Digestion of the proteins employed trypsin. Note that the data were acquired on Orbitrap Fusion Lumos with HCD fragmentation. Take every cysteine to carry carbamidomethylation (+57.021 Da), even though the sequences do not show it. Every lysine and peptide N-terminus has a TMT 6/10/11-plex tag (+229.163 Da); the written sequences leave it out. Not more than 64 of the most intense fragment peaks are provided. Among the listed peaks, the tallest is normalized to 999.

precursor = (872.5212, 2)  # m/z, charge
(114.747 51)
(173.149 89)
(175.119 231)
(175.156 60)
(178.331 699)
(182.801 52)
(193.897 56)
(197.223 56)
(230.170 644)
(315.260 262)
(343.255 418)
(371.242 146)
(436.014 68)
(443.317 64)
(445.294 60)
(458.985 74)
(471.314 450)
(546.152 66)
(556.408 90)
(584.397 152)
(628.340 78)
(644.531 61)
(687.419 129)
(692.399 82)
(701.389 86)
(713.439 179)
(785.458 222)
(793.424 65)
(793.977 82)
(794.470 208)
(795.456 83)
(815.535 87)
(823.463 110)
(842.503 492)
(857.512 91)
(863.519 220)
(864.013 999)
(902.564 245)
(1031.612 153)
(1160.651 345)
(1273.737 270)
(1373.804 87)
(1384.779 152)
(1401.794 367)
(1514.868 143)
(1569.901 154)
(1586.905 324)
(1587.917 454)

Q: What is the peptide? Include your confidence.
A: LQIEESSKPVR
Estimated probability: 0.99
Not ruled out: none

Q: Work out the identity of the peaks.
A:
y1 175.119
cleaved tag 230.170
a1 315.260
b1 343.255
y3 371.242
a2 443.317
b2 471.314
a3 556.408
b3 584.397
b8(2+) 687.419
y10-18(2+) 692.399
y10(2+) 701.389
b4 713.439
b10(2+) 785.458
y5 815.535
precursor-18(2+) 863.519
precursor-17(2+) 864.013
y6 902.564
y7 1031.612
y8 1160.651
y9 1273.737
b8 1373.804
y10-17 1384.779
y10 1401.794

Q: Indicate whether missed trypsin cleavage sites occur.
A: None were missed.